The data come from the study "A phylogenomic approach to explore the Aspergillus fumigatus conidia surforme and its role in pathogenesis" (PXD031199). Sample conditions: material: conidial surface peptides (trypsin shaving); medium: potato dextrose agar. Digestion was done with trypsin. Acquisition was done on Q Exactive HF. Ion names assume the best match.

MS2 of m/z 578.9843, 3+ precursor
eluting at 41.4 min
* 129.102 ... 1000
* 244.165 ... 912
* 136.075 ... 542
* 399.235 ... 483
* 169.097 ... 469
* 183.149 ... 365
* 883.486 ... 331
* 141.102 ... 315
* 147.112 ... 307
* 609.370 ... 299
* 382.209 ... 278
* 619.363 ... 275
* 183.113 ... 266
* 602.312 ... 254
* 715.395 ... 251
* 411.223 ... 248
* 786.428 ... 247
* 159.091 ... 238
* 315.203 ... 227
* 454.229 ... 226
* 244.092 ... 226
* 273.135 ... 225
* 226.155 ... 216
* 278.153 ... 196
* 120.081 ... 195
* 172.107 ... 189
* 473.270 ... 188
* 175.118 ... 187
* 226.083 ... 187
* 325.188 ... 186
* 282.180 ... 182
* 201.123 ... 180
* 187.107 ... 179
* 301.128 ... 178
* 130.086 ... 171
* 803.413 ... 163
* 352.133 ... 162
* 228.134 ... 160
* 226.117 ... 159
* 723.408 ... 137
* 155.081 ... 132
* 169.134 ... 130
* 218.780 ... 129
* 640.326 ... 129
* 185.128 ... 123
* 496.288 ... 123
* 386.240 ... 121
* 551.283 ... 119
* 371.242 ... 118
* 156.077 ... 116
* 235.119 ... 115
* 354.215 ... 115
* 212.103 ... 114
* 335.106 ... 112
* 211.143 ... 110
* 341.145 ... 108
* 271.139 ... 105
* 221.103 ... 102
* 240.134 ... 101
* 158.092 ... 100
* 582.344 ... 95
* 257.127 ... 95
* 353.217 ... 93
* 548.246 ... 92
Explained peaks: 147.11 y1 | 244.17 y2 | 315.20 y3 | 386.24 y4 | 473.27 y5 | 602.31 y6 | 715.40 y7 | 786.43 y8 | 883.49 y9 | 399.24 b4 | 496.29 b5 | 609.37 b6 | 723.41 b7 | 129.10 y1-H2O | 130.09 y1-NH3 | 226.16 y2-H2O | 228.13 y5-H2O++ | 226.12 b2-NH3 | 382.21 b4-NH3 | 240.13 b5-NH3++ | 371.24 a4 | 271.14 internal-NGV | 282.18 internal-PAI | 325.19 internal-PIN | 341.15 internal-NEP | 411.22 internal-EPAI | 454.23 internal-PINE | 551.28 internal-PINEP
Candidate sequences:
* KNGVPINEPAIESAAPK, very high
Calculated mass: 1733.9312 Da
Share of listed intensity explained: 52%
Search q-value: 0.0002
Observed mass: 1733.931 Da
Order not fixed by the main ion series: K1-V4